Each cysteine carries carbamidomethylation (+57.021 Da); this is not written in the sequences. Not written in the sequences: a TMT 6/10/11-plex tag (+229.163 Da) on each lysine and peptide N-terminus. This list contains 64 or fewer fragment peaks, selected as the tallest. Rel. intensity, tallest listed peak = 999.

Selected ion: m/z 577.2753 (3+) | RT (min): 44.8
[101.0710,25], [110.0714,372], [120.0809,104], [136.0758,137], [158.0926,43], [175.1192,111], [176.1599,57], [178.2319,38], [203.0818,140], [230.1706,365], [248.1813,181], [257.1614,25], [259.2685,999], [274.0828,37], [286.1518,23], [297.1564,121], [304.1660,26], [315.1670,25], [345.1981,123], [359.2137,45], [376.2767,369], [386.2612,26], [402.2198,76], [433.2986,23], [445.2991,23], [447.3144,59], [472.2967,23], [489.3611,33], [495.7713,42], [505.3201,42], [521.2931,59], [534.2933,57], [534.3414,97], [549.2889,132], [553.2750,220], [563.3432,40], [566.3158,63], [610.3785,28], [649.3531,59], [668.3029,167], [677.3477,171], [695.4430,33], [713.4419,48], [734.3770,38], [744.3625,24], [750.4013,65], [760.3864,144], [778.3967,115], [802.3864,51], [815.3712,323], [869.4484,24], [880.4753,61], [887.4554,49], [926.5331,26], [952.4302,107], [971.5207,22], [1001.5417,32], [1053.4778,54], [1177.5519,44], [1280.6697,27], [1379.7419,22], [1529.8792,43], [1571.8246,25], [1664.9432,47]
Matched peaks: {"175.1192": "y1 +R", "553.2750": "y5", "668.3029": "y6 +D", "815.3712": "y7 +F", "952.4302": "y8 +H", "1053.4778": "y9 +T", "345.1981": "b1 +N[+0.9840]", "402.2198": "b2 +G", "549.2889": "b3 +F", "677.3477": "b4 +Q", "778.3967": "b5 +T", "1177.5519": "b8 +HFD", "158.0926": "y1-NH3", "286.1518": "y3-NH3", "760.3864": "b5-H2O", "521.2931": "a3", "649.3531": "a4", "750.4013": "a5", "101.0710": "Q immonium", "110.0714": "H immonium", "120.0809": "F immonium", "136.0758": "Y immonium", "230.1706": "intact tag"}
What it could be:
1. N[+0.9840]GFQTHFDSYAGR (99%)
Share of listed intensity explained: 49%
Bond coverage: 9 of 12
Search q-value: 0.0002
Residues whose order the peaks leave open: S9-G12

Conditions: Species: Bacillus subtilis PY79. The sample: strain: PY79; material: mature spores; extract: high pH reversed-phase peptide fraction; fraction: 3. Proteins were cut into peptides with trypsin. Instrument | Orbitrap Fusion.